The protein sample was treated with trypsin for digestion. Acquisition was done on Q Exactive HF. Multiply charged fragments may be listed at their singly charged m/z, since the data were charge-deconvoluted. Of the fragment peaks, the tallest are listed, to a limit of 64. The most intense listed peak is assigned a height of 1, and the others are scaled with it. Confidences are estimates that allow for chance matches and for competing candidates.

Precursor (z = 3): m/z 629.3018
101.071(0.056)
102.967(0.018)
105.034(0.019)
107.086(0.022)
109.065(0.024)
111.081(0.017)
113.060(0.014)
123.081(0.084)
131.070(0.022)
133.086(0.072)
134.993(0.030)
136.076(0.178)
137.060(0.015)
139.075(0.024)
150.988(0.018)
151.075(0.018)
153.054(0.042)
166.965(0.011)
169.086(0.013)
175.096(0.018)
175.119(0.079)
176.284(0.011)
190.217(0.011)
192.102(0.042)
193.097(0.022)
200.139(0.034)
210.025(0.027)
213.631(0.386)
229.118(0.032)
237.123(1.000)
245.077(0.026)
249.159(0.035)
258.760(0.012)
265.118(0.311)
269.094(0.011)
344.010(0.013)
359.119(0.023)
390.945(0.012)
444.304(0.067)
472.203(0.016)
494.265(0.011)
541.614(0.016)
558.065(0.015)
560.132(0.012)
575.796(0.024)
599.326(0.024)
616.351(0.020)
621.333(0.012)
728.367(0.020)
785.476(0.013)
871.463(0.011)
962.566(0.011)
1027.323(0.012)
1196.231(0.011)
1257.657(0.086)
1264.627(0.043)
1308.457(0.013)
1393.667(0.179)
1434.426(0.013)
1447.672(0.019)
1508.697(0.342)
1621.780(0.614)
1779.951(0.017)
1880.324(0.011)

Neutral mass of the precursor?
1884.884 Da, where the mass equals 3 times (m/z − 1.00728).

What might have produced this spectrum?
{"TYIDENYEIEGDLRR": 0.99}

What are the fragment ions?
* 136.076 = imm Y
* 175.119 = y1+
* 229.118 = internal ID
* 237.123 = a2+
* 245.077 = internal DE
* 265.118 = b2+
* 359.119 = internal DEN
* 444.304 = y3+
* 472.203 = internal IDEN
* 494.265 = y8++
* 575.796 = y9++
* 599.326 = y5-NH3+
* 616.351 = y5+
* 728.367 = y6-NH3+
* 1264.627 = y10+
* 1393.667 = y11+
* 1508.697 = y12+
* 1621.780 = y13+

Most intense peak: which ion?
m/z 237.123 is identified as a2+, representing the first 2 residues (TY), charge 1+, minus CO.

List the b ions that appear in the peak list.
b2.

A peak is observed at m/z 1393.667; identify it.
The ion y11+ accounts for m/z 1393.667: the last 11 residues (ENYEIEGDLRR), charge 1+.

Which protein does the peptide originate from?
Small ribosomal subunit protein uS13 (rpsM, P73299), residues 58 to 72.